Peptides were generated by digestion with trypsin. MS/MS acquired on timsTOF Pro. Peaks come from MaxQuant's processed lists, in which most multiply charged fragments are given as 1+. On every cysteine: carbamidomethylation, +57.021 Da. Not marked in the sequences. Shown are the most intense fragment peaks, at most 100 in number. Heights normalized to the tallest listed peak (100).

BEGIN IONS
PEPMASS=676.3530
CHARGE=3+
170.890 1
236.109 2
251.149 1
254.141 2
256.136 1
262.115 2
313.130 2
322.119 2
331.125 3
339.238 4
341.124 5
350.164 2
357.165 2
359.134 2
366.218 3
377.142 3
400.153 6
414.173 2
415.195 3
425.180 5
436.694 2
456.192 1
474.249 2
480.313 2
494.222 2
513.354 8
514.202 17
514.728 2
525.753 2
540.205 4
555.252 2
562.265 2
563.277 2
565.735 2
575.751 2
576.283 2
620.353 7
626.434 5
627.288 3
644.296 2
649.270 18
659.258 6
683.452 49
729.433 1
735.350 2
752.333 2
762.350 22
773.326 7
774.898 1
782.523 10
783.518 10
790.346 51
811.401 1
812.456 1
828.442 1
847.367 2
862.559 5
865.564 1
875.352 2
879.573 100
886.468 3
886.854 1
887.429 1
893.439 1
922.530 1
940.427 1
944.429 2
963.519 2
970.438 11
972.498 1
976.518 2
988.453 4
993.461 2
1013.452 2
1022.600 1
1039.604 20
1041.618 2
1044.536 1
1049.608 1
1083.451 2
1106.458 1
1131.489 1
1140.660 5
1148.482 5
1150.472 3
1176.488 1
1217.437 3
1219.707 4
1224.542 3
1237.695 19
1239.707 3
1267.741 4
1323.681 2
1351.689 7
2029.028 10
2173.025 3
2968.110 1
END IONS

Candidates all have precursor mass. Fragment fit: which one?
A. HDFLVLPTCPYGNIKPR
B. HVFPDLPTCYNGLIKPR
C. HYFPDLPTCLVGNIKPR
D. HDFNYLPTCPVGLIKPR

(D)

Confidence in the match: firm, 99%
Fragment matches:
int IKP: 339.238
int PTC: 359.134
int DFN: 377.142
int FNY: 425.180
int PTCP: 456.192
int PVGLI: 480.313
y4: 513.354
b4: 514.202
int DFNY: 540.205
b9-H2O++: 565.735
y5: 626.434
b5-H2O: 659.258
y6: 683.452
a6: 762.350
b6-NH3: 773.326
y7: 782.523
b6: 790.346
y8-NH3: 862.559
y8: 879.573
b8-H2O: 970.438
b8: 988.453
y9: 1039.604
y10: 1140.660
b9: 1148.482
y11-H2O: 1219.707
y11: 1237.695